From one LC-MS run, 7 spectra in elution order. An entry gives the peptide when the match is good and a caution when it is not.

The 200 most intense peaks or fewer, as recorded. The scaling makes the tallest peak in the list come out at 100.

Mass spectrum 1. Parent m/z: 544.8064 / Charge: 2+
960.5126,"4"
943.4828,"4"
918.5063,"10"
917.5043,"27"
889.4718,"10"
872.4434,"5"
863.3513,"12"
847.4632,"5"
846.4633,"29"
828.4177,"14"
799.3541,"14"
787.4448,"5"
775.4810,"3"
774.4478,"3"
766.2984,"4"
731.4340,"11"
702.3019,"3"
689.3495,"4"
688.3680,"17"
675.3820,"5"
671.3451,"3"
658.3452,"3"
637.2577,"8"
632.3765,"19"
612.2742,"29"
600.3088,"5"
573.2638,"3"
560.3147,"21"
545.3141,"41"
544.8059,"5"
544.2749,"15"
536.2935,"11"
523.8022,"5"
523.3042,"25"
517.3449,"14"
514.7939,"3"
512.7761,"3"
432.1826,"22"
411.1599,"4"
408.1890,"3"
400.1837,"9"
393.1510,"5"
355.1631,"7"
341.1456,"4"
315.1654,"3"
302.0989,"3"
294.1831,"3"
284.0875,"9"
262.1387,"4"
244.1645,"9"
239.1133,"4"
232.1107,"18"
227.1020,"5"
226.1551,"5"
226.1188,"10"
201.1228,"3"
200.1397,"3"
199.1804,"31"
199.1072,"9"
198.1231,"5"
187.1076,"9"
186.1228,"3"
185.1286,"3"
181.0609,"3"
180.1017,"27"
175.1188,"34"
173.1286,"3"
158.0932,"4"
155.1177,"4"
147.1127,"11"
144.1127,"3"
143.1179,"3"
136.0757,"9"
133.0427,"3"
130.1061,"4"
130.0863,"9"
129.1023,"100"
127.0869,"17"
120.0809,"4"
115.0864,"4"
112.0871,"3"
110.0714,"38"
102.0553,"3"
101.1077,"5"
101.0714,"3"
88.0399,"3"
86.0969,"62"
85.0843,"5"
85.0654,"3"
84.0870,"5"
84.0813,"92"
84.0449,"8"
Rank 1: KADVDLTK(carb)R
Reliability: tentative
Precursor neutral mass: 1087.598 Da
Annotation: 175.1188 [y1], 675.3820 [y5], 774.4478 [y6], 889.4718 [y7], 960.5126 [y8], 200.1397 [b2], 315.1654 [b3], 158.0932 [y1-NH3], 658.3452 [y5-NH3], 872.4434 [y7-NH3], 943.4828 [y8-NH3], 199.1072 [b4-NH3(2+)], 101.1077 [a1], 536.2935 [precursor-NH3(2+)], 544.8059 [precursor(2+)], 84.0813 [K-NH3 immonium], 86.0969 [L/I immonium], 88.0399 [D immonium], 112.0871 [R-NH3 immonium], 85.0843 [K-NH3 immonium iso1]

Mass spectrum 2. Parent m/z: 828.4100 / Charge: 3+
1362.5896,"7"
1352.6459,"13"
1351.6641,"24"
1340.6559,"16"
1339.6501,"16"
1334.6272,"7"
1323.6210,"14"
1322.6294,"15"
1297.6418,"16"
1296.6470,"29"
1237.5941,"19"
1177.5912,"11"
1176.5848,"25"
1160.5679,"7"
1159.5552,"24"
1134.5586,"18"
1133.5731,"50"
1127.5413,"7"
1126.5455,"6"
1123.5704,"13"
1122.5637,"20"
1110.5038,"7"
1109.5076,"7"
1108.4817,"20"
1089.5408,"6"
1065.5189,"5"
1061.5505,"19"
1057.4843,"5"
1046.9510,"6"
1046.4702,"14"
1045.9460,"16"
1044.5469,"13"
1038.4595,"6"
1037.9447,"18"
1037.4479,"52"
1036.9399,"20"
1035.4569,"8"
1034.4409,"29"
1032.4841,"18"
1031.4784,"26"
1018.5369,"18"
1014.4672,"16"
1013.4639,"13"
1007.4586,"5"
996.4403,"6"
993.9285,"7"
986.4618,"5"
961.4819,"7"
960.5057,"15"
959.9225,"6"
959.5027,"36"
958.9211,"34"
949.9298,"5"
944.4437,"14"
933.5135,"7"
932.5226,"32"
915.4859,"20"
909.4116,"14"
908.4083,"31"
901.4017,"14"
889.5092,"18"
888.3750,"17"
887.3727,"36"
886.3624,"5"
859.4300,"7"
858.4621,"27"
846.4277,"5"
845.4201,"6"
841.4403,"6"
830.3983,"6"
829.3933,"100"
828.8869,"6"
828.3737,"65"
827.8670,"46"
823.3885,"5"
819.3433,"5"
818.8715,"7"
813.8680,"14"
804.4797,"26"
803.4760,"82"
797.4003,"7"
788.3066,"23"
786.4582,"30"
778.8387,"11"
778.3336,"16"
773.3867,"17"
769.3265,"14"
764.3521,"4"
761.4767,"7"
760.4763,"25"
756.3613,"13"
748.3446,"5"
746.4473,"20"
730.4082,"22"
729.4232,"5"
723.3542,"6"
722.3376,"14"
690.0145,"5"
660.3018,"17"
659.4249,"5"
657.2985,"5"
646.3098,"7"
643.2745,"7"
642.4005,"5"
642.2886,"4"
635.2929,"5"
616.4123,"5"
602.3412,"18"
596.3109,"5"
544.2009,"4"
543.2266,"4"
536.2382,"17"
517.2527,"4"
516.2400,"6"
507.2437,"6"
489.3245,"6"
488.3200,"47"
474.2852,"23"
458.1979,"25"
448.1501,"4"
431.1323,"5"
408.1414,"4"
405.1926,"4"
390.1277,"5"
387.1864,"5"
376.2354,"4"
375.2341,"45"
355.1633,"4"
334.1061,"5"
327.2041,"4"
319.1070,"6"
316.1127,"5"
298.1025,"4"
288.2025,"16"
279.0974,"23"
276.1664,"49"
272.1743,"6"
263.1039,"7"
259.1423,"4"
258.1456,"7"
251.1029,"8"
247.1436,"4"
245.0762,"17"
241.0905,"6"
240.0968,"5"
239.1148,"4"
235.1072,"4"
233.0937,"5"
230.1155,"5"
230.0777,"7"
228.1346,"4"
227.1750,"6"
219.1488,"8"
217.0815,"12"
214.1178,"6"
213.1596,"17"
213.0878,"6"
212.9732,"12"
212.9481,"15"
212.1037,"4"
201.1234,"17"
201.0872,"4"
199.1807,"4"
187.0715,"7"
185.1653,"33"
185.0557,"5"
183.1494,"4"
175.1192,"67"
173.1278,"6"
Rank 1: VLNGM(ox)EIGNSLYDEEGSK(carb)IVTR
Reliability: good
Molecular formula: C104H171N29O39S
Theoretical neutral mass: 2482.2010 Da
Mass error: +2.9 ppm
Intensity explained: 37%
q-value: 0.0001
Precursor neutral mass: 2482.208 Da
Residues whose order the peaks leave open: V1-L2, G4-E6, G8-N9
Annotation: 175.1192 [y1], 276.1664 [y2], 375.2341 [y3], 488.3200 [y4], 659.4249 [y5], 746.4473 [y6], 803.4760 [y7], 932.5226 [y8], 1061.5505 [y9], 1176.5848 [y10], 1339.6501 [y11], 213.1596 [b2], 327.2041 [b3], 660.3018 [b6], 773.3867 [b7], 944.4437 [b9], 1031.4784 [b10], 259.1423 [y2-NH3], 642.4005 [y5-NH3], 729.4232 [y6-NH3], 915.4859 [y8-NH3], 1159.5552 [y10-NH3], 1322.6294 [y11-NH3], 642.2886 [b6-H2O], 643.2745 [b6-NH3], 756.3613 [b7-NH3], 1013.4639 [b10-H2O], 1014.4672 [b10-NH3], 1126.5455 [b11-H2O], 1127.5413 [b11-NH3], 1046.4702 [b19-NH3(2+)], 185.1653 [a2], 173.1278 [SL-CO internal], 187.0715 [EG internal], 201.1234 [SL internal], 217.0815 [DE-CO internal], 228.1346 [LN internal], 245.0762 [DE internal], 251.1029 [YD-CO internal], 279.0974 [YD internal], 298.1025 [EEG-H2O internal], 316.1127 [EEG internal], 319.1070 [NGM(ox) internal], 334.1061 [GM(ox)E internal], 390.1277 [YDE-H2O internal], 408.1414 [YDE internal], 448.1501 [NGM(ox)E internal], 376.2354 [y3 iso1], 489.3245 [y4 iso1], 804.4797 [y7 iso1], 1032.4841 [b10 iso1], 1160.5679 [y10-NH3 iso1], 1177.5912 [y10 iso1], 1340.6559 [y11 iso1]

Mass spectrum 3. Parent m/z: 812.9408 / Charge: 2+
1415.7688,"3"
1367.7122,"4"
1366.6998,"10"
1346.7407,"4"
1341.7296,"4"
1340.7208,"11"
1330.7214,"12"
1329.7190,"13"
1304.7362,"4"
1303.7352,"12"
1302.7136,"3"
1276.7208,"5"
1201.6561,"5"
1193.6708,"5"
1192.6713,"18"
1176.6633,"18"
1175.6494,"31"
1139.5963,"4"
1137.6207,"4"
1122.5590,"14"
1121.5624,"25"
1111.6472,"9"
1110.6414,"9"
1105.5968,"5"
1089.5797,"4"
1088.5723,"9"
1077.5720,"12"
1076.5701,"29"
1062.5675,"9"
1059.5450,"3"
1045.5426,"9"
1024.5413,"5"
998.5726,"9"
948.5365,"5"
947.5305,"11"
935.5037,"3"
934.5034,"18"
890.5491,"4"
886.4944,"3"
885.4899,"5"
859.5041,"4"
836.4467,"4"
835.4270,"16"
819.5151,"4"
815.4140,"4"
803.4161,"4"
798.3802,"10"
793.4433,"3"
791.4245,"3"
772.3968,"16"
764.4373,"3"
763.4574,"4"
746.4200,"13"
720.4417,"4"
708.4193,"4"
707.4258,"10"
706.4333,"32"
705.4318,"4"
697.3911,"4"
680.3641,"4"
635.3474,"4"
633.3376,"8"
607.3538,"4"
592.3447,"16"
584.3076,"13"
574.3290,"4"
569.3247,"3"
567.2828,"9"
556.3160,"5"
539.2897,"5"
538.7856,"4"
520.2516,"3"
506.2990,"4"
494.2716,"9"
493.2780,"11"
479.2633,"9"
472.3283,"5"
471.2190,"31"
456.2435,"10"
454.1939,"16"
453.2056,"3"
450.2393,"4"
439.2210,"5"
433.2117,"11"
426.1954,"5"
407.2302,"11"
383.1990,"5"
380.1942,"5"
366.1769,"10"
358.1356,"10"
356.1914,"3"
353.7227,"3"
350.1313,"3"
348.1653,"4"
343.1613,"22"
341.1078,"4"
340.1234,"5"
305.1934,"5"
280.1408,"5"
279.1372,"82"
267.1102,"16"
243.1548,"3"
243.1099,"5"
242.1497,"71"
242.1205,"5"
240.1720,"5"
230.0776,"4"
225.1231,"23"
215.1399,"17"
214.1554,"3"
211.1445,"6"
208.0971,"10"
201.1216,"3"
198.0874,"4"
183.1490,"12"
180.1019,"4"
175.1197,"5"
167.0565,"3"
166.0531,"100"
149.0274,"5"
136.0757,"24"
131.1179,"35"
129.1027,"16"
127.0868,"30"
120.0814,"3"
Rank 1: IQNDILIHEVK(carb)LM(ox)
Reliability: good
Molecular formula: C71H121N19O22S
Theoretical neutral mass: 1623.8654 Da
Mass error: +1.0 ppm
Intensity explained: 52%
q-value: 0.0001
Precursor neutral mass: 1623.867 Da
Residues whose order the peaks leave open: I1-Q2
Annotation: 166.0531 [y1], 279.1372 [y2], 450.2393 [y3], 815.4140 [y6], 635.3474 [y10(2+)], 242.1497 [b2], 356.1914 [b3], 471.2190 [b4], 584.3076 [b5], 697.3911 [b6], 947.5305 [b8], 1076.5701 [b9], 538.7856 [b9(2+)], 1175.6494 [b10], 1346.7407 [b11], 215.1399 [y2-CH4SO], 433.2117 [y3-NH3], 798.3802 [y6-NH3], 1024.5413 [y8-NH3], 1137.6207 [y9-NH3], 569.3247 [y9-NH3(2+)], 1366.6998 [y11-NH3], 225.1231 [b2-NH3], 453.2056 [b4-H2O], 454.1939 [b4-NH3], 567.2828 [b5-NH3], 680.3641 [b6-NH3], 793.4433 [b7-NH3], 1059.5450 [b9-NH3], 1329.7190 [b11-NH3], 214.1554 [a2], 230.0776 [ND internal], 243.1099 [QN internal], 267.1102 [HE internal], 343.1613 [NDI internal], 348.1653 [HEV-H2O internal], 358.1356 [QND internal], 366.1769 [HEV internal], 380.1942 [IHE internal], 456.2435 [NDIL internal], 479.2633 [IHEV internal], 493.2780 [LIHE internal], 167.0565 [y1 iso1], 243.1548 [b2 iso1], 280.1408 [y2 iso1], 948.5365 [b8 iso1], 1077.5720 [b9 iso1], 1330.7214 [b11-NH3 iso1], 1367.7122 [y11-NH3 iso1]

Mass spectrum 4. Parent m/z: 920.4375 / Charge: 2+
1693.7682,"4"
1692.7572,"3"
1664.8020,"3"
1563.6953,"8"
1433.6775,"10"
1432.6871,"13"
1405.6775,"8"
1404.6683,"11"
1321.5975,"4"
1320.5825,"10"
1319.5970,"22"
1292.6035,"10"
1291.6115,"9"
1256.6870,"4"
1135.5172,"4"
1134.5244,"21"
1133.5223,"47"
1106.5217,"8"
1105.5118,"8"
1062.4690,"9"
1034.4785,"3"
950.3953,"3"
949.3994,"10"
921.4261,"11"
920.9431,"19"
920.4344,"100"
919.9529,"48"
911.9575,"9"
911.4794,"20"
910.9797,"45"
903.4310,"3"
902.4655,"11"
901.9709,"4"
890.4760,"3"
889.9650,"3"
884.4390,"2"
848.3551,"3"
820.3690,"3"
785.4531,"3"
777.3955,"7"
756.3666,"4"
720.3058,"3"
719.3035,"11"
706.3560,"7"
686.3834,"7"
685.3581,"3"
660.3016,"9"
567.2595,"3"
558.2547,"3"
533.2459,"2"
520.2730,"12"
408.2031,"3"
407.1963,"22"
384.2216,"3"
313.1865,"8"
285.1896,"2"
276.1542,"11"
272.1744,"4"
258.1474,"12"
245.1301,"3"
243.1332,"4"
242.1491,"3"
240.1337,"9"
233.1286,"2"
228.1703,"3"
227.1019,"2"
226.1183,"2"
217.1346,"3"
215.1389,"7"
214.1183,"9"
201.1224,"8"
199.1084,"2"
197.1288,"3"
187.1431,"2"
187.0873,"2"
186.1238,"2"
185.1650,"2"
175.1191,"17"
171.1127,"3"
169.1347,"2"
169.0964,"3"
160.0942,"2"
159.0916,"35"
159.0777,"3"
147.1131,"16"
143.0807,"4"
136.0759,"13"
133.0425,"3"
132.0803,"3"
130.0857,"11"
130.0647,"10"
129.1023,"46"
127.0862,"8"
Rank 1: FNRDADETIAWIMEK as its M+1 isotope
Reliability: firm
Molecular formula: C81H123N21O26S
Theoretical neutral mass: 1837.8669 Da
Intensity explained: 42%
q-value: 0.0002
Precursor neutral mass: 1838.860 Da (M+1 peak)
Residues whose order the peaks leave open: F1-D4, A5-D6
Annotation: 147.1131 [y1], 276.1542 [y2], 407.1963 [y3], 520.2730 [y4], 706.3560 [y5], 777.3955 [y6], 890.4760 [y7], 533.2459 [b4], 719.3035 [b6], 848.3551 [b7], 949.3994 [b8], 1062.4690 [b9], 1133.5223 [b10], 567.2595 [b10(2+)], 1319.5970 [b11], 660.3016 [b11(2+)], 1432.6871 [b12], 1563.6953 [b13], 1692.7572 [b14], 129.1023 [y1-H2O], 130.0857 [y1-NH3], 258.1474 [y2-H2O], 558.2547 [b10-H2O(2+)], 187.1431 [TI-CO internal], 197.1288 [TI-H2O internal], 215.1389 [TI internal], 217.1346 [IM-CO internal], 245.1301 [IM internal], 159.0916 [W immonium], 160.0942 [W immonium iso1], 408.2031 [y3 iso1], 720.3058 [b6 iso1], 950.3953 [b8 iso1], 1134.5244 [b10 iso1], 1693.7682 [b14 iso1]

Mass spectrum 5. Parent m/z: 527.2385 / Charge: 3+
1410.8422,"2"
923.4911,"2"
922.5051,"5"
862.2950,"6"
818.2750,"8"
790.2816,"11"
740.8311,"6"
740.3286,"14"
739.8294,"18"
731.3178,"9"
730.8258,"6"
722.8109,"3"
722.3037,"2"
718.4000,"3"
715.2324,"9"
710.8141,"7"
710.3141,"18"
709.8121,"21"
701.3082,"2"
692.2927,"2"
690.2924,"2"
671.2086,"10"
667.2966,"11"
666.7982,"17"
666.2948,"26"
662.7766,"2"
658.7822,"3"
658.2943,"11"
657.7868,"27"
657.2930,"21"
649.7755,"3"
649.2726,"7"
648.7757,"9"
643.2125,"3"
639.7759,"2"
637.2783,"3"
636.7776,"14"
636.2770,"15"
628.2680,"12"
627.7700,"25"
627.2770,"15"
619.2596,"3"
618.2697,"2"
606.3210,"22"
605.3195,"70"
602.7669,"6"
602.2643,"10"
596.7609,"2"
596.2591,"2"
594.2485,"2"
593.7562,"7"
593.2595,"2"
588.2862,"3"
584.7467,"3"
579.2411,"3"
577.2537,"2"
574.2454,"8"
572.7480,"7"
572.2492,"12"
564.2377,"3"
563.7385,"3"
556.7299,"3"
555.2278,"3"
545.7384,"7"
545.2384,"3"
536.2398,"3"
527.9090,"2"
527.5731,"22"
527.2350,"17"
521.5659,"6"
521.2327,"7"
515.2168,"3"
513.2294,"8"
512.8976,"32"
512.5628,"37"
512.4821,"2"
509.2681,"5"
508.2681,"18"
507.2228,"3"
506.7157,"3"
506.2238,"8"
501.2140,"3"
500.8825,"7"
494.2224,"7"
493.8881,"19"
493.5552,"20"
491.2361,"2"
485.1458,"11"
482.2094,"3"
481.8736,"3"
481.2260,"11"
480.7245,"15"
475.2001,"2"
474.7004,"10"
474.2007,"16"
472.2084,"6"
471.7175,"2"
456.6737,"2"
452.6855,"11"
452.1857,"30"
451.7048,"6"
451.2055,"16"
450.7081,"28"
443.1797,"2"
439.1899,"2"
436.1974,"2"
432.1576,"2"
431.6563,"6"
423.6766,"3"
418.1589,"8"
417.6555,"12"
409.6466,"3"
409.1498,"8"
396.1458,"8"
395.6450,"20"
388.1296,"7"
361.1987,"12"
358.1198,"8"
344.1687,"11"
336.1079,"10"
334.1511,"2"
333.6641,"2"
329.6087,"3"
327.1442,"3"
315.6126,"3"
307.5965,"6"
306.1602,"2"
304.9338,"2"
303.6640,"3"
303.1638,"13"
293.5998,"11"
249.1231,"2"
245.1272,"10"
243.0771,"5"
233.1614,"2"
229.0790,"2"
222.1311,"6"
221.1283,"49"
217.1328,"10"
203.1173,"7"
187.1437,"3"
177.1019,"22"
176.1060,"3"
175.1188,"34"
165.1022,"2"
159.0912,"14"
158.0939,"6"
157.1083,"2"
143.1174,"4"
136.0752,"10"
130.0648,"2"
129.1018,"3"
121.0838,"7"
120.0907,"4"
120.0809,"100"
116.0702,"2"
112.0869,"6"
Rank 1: TFQNEGFLPFWR, carrying a calcium ion in place of two protons (+37.947 Da) at an undetermined site
Reliability: good
Precursor neutral mass: 1578.694 Da
Annotation: 175.1188 [y1], 361.1987 [y2], 508.2681 [y3], 605.3195 [y4], 303.1638 [y4(2+)], 718.4000 [y5], 922.5051 [y7], 545.2384 [y8(2+)], 602.2643 [y9(2+)], 666.2948 [y10(2+)], 739.8294 [y11(2+)], 493.5552 [y11(3+)], 249.1231 [b2], 715.2324 [b6], 862.2950 [b7], 157.1083 [y1-H2O], 158.0939 [y1-NH3], 344.1687 [y2-NH3], 491.2361 [y3-NH3], 588.2862 [y4-NH3], 536.2398 [y8-H2O(2+)], 593.2595 [y9-H2O(2+)], 593.7562 [y9-NH3(2+)], 657.2930 [y10-H2O(2+)], 657.7868 [y10-NH3(2+)], 730.8258 [y11-H2O(2+)], 731.3178 [y11-NH3(2+)], 474.2007 [b4-NH3], 221.1283 [a2], 521.2327 [precursor-H2O(3+)], 527.2350 [precursor(3+)], 217.1328 [PF-CO internal], 245.1272 [PF internal], 112.0869 [R-NH3 immonium], 120.0809 [F immonium], 159.0912 [W immonium], 121.0838 [F immonium iso1], 222.1311 [a2 iso1], 303.6640 [y4(2+) iso1], 475.2001 [b4-NH3 iso1], 493.8881 [y11(3+) iso1], 494.2224 [y11(3+) iso2], 509.2681 [y3 iso1], 521.5659 [precursor-H2O(3+) iso1], 527.5731 [precursor(3+) iso1], 527.9090 [precursor(3+) iso2], 602.7669 [y9(2+) iso1], 606.3210 [y4 iso1], 658.2943 [y10-NH3(2+) iso1], 666.7982 [y10(2+) iso1], 667.2966 [y10(2+) iso2], 740.3286 [y11(2+) iso1], 740.8311 [y11(2+) iso2]

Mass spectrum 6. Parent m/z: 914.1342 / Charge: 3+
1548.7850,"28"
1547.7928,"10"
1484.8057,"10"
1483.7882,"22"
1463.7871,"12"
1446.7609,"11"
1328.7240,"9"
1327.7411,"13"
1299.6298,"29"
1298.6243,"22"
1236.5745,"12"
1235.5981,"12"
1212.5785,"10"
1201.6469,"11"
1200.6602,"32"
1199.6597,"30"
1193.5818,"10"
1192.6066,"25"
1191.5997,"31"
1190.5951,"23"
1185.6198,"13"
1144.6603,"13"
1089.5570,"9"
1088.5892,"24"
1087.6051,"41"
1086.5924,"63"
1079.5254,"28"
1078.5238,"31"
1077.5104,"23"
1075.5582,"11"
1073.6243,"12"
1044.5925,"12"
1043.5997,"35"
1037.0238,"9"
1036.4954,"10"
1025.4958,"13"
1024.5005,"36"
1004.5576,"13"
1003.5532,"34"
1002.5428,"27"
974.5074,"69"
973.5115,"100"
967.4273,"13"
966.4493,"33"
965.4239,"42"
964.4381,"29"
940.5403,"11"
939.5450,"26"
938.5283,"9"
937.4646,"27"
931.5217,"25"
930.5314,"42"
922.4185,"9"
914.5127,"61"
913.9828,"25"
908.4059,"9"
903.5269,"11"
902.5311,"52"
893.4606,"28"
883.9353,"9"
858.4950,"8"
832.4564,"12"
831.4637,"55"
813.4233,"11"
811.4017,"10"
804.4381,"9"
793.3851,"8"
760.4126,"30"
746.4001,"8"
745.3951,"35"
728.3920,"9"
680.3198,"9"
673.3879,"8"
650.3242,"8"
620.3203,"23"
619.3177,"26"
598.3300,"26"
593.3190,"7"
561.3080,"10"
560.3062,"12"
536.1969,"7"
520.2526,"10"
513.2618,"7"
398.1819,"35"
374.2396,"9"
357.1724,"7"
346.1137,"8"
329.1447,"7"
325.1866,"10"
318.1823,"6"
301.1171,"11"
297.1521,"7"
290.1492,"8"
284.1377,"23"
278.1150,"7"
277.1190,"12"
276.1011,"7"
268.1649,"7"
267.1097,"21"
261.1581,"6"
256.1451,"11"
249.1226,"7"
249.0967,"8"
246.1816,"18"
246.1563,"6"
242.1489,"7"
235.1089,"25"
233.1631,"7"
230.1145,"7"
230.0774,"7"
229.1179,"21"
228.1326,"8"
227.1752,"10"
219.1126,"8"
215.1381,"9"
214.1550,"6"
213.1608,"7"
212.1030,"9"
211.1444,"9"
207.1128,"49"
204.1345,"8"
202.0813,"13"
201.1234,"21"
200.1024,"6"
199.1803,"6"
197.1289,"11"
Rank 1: NRDVLFIDLIQLM(ox)Q(deam)SSDNDFIVK
Reliability: tentative
Not ruled out: NRDVLFIDLIQ(deam)LM(ox)QSSDNDFIVK - speculative; NRDVLFIDLIQLM(ox)QSSDNDFIVK as its M+1 isotope - speculative
Either deamidation, or the instrument picked a heavier isotope.
Precursor neutral mass: 2739.381 Da
Annotation for the first candidate: 246.1816 [y2], 937.4646 [y8], 1024.5005 [y9], 598.3300 [b5], 745.3951 [b6], 858.4950 [b7], 973.5115 [b8], 1086.5924 [b9], 1199.6597 [b10], 1327.7411 [b11], 1236.5745 [y11-CH4SO], 893.4606 [b15-H2O(2+)], 746.4001 [b6 iso1], 974.5074 [b8 iso1], 1025.4958 [y9 iso1], 1087.6051 [b9 iso1], 1200.6602 [b10 iso1]

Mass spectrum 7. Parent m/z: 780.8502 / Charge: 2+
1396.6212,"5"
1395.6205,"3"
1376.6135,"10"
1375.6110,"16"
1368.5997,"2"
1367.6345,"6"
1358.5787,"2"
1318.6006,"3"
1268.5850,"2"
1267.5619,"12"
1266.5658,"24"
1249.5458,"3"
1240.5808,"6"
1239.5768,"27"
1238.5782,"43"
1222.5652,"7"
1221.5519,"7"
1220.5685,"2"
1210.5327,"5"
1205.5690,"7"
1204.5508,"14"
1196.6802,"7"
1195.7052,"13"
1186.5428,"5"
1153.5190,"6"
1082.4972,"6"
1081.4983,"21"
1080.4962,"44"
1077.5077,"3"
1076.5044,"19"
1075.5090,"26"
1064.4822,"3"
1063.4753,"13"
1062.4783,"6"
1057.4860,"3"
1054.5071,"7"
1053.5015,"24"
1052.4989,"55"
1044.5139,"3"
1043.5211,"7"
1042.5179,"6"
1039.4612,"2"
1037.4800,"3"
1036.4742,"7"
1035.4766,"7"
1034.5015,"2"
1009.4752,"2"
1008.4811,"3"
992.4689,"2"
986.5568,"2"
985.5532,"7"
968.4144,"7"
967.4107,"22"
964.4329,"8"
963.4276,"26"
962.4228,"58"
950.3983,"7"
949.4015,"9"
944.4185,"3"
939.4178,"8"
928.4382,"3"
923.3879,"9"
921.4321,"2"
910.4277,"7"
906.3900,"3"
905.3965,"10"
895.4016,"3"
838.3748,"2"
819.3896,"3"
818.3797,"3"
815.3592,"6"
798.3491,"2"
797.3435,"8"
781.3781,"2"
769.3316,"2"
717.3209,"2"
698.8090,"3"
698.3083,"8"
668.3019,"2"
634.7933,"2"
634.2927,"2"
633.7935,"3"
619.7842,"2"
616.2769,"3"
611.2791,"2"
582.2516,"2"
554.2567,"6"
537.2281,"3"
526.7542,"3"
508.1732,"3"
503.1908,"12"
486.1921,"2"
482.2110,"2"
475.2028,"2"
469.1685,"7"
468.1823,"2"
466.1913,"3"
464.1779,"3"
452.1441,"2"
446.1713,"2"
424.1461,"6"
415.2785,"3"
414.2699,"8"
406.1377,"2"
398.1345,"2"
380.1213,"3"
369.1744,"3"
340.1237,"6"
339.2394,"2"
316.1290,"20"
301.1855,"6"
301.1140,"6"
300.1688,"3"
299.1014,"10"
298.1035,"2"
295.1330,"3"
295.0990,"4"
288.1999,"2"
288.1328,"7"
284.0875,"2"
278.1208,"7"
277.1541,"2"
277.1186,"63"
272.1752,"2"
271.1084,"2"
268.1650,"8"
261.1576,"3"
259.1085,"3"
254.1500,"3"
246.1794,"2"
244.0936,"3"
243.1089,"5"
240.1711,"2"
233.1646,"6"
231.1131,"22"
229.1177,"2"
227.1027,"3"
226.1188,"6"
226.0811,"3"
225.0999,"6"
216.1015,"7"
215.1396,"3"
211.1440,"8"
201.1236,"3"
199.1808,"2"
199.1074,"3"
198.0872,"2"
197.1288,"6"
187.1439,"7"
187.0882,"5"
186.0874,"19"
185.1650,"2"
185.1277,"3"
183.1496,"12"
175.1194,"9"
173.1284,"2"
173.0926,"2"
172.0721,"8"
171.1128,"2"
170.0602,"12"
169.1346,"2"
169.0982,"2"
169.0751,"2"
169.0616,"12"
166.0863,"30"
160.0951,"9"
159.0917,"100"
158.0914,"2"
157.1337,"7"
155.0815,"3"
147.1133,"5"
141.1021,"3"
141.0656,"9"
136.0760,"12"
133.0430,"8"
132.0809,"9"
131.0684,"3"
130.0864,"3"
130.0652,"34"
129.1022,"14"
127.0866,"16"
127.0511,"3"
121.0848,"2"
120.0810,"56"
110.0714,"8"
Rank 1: ANGNEIGSTTLWEF and a sodium ion in place of a proton (+21.982 Da), position not fixed by the fragments
Reliability: good
Precursor neutral mass: 1559.686 Da
Annotation: 166.0863 [y1], 503.1908 [y3], 616.2769 [y4], 717.3209 [y5], 905.3965 [y7], 962.4228 [y8], 1075.5090 [y9], 1204.5508 [y10], 1318.6006 [y11], 1375.6110 [y12], 186.0874 [b2], 243.1089 [b3], 486.1921 [b5], 1395.6205 [b13], 299.1014 [y2-H2O], 944.4185 [y8-H2O], 1186.5428 [y10-H2O], 1358.5787 [y12-NH3], 169.0616 [b2-NH3], 225.0999 [b3-H2O], 226.0811 [b3-NH3], 340.1237 [b4-NH3], 468.1823 [b5-H2O], 469.1685 [b5-NH3], 582.2516 [b6-NH3], 158.0914 [a2], 301.1140 [GNE internal], 120.0810 [F immonium], 159.0917 [W immonium], 121.0848 [F immonium iso1], 160.0951 [W immonium iso1], 963.4276 [y8 iso1], 964.4329 [y8 iso2], 1076.5044 [y9 iso1], 1077.5077 [y9 iso2], 1376.6135 [y12 iso1]

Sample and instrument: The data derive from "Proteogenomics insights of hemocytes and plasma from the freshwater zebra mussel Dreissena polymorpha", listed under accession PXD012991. Species sampled: Dreissena polymorpha. The digest was prepared with trypsin. Analysis was carried out on Q Exactive.